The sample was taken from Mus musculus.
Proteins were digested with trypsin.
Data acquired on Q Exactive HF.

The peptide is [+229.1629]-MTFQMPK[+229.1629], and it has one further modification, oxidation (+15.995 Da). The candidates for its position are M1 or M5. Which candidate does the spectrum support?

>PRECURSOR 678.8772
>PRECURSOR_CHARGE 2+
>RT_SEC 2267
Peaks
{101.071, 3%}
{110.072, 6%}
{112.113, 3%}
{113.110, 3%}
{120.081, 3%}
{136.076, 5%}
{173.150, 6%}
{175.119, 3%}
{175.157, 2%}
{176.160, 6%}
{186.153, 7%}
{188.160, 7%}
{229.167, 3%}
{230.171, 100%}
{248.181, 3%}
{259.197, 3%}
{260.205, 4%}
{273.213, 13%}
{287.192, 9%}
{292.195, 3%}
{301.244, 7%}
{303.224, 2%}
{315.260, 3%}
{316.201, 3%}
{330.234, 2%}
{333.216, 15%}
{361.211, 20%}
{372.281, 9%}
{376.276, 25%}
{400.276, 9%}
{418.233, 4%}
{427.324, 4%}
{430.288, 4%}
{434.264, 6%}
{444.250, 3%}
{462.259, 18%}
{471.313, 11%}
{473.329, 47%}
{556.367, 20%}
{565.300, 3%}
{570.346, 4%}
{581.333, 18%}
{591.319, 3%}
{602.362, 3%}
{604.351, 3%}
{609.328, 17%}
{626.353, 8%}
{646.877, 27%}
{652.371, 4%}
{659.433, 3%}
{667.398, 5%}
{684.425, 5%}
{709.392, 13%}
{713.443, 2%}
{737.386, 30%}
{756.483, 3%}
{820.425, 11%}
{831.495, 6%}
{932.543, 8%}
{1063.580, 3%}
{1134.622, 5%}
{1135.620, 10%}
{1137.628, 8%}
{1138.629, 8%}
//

The site that agrees with b1 at 361.211, b2 at 462.259 and b4 at 737.386 is M5 and not M1. So it is M5: [+229.1629]-MTFQM[+15.9949]PK[+229.1629].

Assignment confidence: confident, 99%
Annotated peaks: [(376.28, "y1"), (473.33, "y2"), (361.21, "b1"), (462.26, "b2"), (609.33, "b3"), (737.39, "b4"), (556.37, "y3-64"), (684.43, "y4-64"), (831.50, "y5-64"), (932.54, "y6-64"), (444.25, "b2-18"), (591.32, "b3-18"), (820.43, "b5-64"), (333.22, "a1"), (434.26, "a2"), (581.33, "a3"), (709.39, "a4"), (646.88, "p-64^2"), (101.07, "imm Q"), (120.08, "imm F"), (230.17, "whole tag")]